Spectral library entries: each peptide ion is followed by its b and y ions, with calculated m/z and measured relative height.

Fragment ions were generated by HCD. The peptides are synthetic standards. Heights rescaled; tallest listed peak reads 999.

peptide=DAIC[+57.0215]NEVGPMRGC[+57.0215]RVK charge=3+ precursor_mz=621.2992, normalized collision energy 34
147.113 140 y1+
187.071 190 b2+
246.181 10 y2+
300.155 70 b3+
502.268 60 y8++
530.779 250 y9++
580.313 270 y10++
619.334 30 y5+
644.834 140 y11++
701.856 430 y12++
781.871 999 y13++
838.413 190 y14++

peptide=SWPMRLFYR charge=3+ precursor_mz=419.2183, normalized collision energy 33
175.119 90 y1+
274.119 80 b2+
338.182 20 y2+
377.722 20 y5++
443.242 90 y6++
485.251 30 y3+
491.768 999 y7++
584.808 10 y8++
598.335 50 y4+

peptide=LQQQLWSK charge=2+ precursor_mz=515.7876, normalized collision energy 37
147.113 340 y1+
234.145 999 y2+
242.150 639 b2+
370.208 400 b3+
420.224 969 y3+
498.267 90 b4+
533.308 490 y4+
611.351 20 b5+
661.367 230 y5+
789.425 450 y6+
917.484 90 y7+

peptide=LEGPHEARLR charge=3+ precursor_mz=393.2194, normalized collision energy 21
243.134 110 b2+
258.174 40 y4++
391.225 10 y6++
439.751 60 y7++
468.262 999 y8++
532.783 440 y9++
663.310 10 b6+

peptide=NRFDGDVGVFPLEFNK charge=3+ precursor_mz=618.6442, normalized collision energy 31
147.113 50 y1+
261.156 80 y2+
353.151 20 b6++
374.205 420 y6++
402.685 30 b7++
408.224 150 y3+
431.196 80 b8++
447.740 170 y7++
533.247 90 b4+
537.267 130 y4+
590.268 40 b5+
650.351 170 y5+
705.295 539 b6+
747.404 919 y6+
804.363 110 b7+
861.385 999 b8+
894.472 400 y7+
960.453 539 b9+
993.540 30 y8+
1050.562 60 y9+
1107.522 110 b10+

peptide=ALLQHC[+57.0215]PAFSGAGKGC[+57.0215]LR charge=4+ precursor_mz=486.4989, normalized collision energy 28
175.119 60 y1+
185.128 280 b2+
298.213 20 b3+
317.179 30 y5++
345.689 90 y6++
351.515 10 y10+++
362.184 30 b6++
375.194 20 y11+++
381.208 90 y7++
407.545 60 y12+++
409.719 270 y8++
410.710 40 b7++
448.234 40 y3+
453.235 519 y9++
460.889 40 y13+++
480.247 50 b14+++
505.255 270 y4+
506.575 559 y14+++
526.769 500 y10++
549.261 50 y15+++
562.287 130 y11++
586.956 999 y16+++
590.292 30 b17+++
610.814 629 y12++
624.650 200 y17+++
633.350 60 y5+
690.372 180 y6+
690.829 370 y13++
723.361 80 b6+
759.359 440 y14++
761.409 50 y7+
818.430 100 y8+
820.413 20 b7+
891.451 70 b8+
905.462 100 y9+
1052.531 40 y10+
1220.620 70 y12+

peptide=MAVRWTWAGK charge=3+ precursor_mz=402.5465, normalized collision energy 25
147.113 50 y1+
203.085 40 b2+
204.134 90 y2+
275.171 60 y3+
452.743 30 y7++
461.251 40 y4+
502.277 350 y8++
537.796 999 y9++
562.298 10 y5+
745.381 20 b6+
748.378 10 y6+

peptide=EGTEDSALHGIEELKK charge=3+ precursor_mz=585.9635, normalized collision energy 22
147.113 40 y1+
187.071 40 b2+
288.119 30 b3+
388.292 20 y3+
408.745 30 y7++
477.274 100 y8++
517.334 20 y4+
532.189 10 b5+
533.816 120 y9++
569.335 240 y10++
612.851 699 y11++
646.377 60 y5+
670.364 999 y12++
734.886 350 y13++
785.410 140 y14++
805.389 20 b15++
813.920 70 y15++
816.483 30 y7+

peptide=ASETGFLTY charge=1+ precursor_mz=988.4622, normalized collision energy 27
159.076 87 b2+
182.081 43 y1+
283.129 521 y2+
288.119 145 b3+
389.167 290 b4+
396.213 159 y3+
446.188 391 b5+
543.281 87 y4+
593.257 999 b6+
701.350 174 y6+
706.341 579 b7+
807.388 348 b8+
830.393 29 y7+

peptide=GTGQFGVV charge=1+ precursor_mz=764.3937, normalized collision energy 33
159.076 999 b2+
216.098 145 b3+
217.155 355 y2+
274.176 92 y3+
344.156 841 b4+
421.245 302 y4+
491.225 552 b5+
548.246 315 b6+
647.315 513 b7+

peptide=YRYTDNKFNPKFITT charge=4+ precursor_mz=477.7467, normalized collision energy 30
120.066 999 y1+
221.113 80 y2+
292.645 20 b4++
320.172 130 b2+
350.158 30 b5++
471.227 50 b7++
476.574 30 b11+++
483.235 80 b3+
525.597 130 b12+++
544.762 160 b8++
563.291 100 b13+++
582.305 50 y14+++
584.283 80 b4+
596.974 20 b14+++
601.783 250 b9++
650.309 90 b10++
699.310 639 b5+
714.357 300 b11++
787.891 130 b12++
813.353 140 b6+
844.433 40 b13++
941.448 70 b7+
1202.559 60 b9+

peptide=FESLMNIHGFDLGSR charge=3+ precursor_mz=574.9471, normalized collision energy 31
175.119 329 y1+
262.151 25 y2+
277.118 480 b2+
319.172 63 y3+
364.150 101 b3+
432.257 455 y4+
444.720 379 y8++
501.262 101 y9++
558.283 215 y10++
623.803 468 y11++
680.346 240 y12++
694.352 139 y6+
723.862 999 y13++
751.373 759 y7+
788.383 253 y14++
888.432 771 y8+
1001.516 114 y9+
1115.559 164 y10+
1246.600 89 y11+

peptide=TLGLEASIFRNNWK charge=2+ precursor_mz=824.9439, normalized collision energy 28
147.113 271 y1+
215.139 356 b2+
272.160 779 b3+
333.192 288 y2+
385.245 203 b4+
632.825 152 y10++
689.367 203 y11++
717.878 999 y12++
751.891 186 b13++
864.448 525 y6+
977.532 203 y7+
1064.564 610 y8+
1135.601 863 y9+
1264.643 610 y10+
1316.696 305 b12+
1434.749 491 y12+
1502.775 169 b13+